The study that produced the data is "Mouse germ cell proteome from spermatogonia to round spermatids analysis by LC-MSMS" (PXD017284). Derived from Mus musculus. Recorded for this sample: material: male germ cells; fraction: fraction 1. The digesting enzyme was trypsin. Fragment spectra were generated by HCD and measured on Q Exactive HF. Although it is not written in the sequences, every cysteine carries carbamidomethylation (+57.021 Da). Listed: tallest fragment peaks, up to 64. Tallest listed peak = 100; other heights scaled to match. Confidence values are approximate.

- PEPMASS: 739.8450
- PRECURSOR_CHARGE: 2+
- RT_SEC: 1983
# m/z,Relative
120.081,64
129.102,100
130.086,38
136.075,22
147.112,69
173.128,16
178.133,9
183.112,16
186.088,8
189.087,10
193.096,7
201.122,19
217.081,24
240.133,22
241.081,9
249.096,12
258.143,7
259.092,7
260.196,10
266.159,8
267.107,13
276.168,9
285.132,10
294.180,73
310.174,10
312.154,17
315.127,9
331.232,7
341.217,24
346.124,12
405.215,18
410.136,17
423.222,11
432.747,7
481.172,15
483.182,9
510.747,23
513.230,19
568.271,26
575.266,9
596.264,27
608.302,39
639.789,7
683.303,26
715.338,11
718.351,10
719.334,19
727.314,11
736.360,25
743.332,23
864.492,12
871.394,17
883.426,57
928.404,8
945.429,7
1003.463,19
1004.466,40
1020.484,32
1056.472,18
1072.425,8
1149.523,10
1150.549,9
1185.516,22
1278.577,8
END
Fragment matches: 147.11 y1 +K | 294.18 y2 +F | 423.22 y3 +E | 608.30 y5 +GQ | 736.36 y6 +Q | 883.43 y7 +F | 1020.48 y8 +H | 510.75 y8++ | 1149.52 y9 +E | 575.27 y9++ | 1278.58 y10 +E | 639.79 y10++ | 683.30 y11++ +S | 201.12 b2 +LS | 596.26 b5 +EEH | 743.33 b6 +F | 871.39 b7 +Q | 928.40 b8 +G | 1056.47 b9 +Q | 1185.52 b10 +E | 129.10 y1-H2O | 130.09 y1-NH3 | 276.17 y2-H2O | 405.22 y3-H2O | 718.35 y6-H2O | 719.33 y6-NH3 | 1003.46 y8-NH3 | 183.11 b2-H2O | 312.15 b3-H2O | 173.13 a2 | 568.27 a5 | 715.34 a6 | 186.09 QG internal | 189.09 SE-CO internal | 217.08 SE internal | 241.08 EE-H2O internal | 249.10 EH-H2O internal | 259.09 EE internal | 267.11 EH internal | 285.13 HF internal | 315.13 GQE internal | 346.12 SEE internal | 483.18 SEEH internal | 120.08 Imm-F
Putative IDs:
  LSEEHFQGQEFK | very high, 99%
Elemental formula: C66H95N17O22; Theoretical neutral mass: 1477.6838 Da; Error: -5.6 ppm; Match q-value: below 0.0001; Protein: Methionine synthase (Mtr, A6H5Y3); Protein positions: 33-44; Precursor neutral mass: 1477.675 Da; Order not shown by the fragments: none